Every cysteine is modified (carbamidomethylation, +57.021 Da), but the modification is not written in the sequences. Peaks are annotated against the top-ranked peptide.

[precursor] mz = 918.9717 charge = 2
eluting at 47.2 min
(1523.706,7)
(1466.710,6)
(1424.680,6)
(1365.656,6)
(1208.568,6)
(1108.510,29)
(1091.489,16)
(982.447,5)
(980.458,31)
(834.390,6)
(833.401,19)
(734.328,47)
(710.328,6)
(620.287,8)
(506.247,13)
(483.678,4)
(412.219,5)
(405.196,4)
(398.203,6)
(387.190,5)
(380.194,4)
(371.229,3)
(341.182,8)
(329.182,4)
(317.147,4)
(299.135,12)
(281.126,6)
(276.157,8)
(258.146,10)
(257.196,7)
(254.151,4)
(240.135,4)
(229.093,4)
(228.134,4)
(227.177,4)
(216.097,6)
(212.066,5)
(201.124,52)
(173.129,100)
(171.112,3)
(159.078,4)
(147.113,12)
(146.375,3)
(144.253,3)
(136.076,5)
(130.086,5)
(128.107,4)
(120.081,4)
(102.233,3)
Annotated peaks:
147.113,y1 +K
276.157,y2 +E
405.196,y3 +E
506.247,y4 +T
620.287,y5 +N
734.328,y6 +N
833.401,y7 +V
980.458,y8 +F
1108.510,y9 +Q
1365.656,y12 +GTV
1466.710,y13 +T
1523.706,y14 +G
201.124,b2 +SI
371.229,b4 +IG
130.086,y1-NH3
258.146,y2-H2O
387.190,y3-H2O
1091.489,y9-NH3
173.129,a2
159.078,internal GT
171.112,internal IG
216.097,internal NT
227.177,internal II
228.134,internal VQ
229.093,internal NN
317.147,internal GTGT
329.182,internal TVQ
120.081,immonium F
Candidate: SIIGTGTVQFVNNTEEK (very strong, 99%)
Calculated mass: 1835.9265 Da; Precursor error: +1.3 ppm; Intensity explained: 79%; Backbone bonds with an ion: 13 of 16; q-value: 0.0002; Source protein: 5-nitroimidazole antibiotic resistance protein (TPE_2661, S6A272); Protein positions: 97-113; Measured neutral mass: 1835.929 Da

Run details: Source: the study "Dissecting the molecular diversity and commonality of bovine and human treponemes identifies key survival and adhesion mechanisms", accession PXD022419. Digested with trypsin. The experiment used Q Exactive as its mass spectrometer.